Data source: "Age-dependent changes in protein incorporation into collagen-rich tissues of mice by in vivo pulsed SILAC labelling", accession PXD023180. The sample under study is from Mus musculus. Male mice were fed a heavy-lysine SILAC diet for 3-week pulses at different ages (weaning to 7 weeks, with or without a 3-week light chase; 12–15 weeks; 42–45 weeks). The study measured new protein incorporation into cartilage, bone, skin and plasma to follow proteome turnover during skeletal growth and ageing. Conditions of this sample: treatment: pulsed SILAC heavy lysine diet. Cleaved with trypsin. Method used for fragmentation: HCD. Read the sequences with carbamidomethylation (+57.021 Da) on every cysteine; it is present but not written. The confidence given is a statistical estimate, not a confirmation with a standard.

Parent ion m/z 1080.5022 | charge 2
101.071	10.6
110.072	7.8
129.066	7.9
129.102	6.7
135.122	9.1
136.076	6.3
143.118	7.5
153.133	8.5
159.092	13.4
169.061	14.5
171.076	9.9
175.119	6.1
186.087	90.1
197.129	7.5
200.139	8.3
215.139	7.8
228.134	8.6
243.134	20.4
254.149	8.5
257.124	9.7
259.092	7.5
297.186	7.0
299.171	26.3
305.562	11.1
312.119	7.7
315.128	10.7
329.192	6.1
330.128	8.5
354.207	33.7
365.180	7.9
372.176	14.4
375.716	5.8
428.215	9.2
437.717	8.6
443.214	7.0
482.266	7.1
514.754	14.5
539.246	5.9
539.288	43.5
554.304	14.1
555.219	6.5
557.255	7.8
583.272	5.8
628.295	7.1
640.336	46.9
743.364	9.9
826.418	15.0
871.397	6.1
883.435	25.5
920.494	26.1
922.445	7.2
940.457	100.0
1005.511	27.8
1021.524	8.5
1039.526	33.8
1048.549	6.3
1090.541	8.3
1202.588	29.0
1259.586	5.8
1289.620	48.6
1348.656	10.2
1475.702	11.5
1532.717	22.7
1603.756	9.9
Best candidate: GQIEEAGWSYVGGWTGQGGSK(+6.02)
ID confidence: 0.90
Chemical formula: C89[13C]6H136N26O32 | Matched intensity: 74% | Backbone bonds with an ion: 18 of 20 | Species: Mus musculus | Observed mass: 2158.990 Da
Peak assignments:
y1: 153.133
y3: 297.186
y4: 354.207
y5: 482.266
y6: 539.288
y7: 640.336
y8: 826.418
y9: 883.435
y10: 940.457
y11: 1039.526
y12: 1202.588
y13: 1289.620
y14: 1475.702
y15: 1532.717
y16: 1603.756
b2: 186.087
b3: 299.171
b4: 428.215
b5: 557.255
b6: 628.295
b8: 871.397
y1-H2O: 135.122
y10-H2O: 922.445
y11-H2O: 1021.524
b2-NH3: 169.061
b5-H2O: 539.246
internal-AG: 129.066
internal-IE-CO: 215.139
internal-IE: 243.134
internal-EE: 259.092
internal-EEA-H2O: 312.119
internal-EEA: 330.128
internal-IEE: 372.176
internal-IEEA: 443.214
imm. Q: 101.071
imm. Y: 136.076
imm. W: 159.092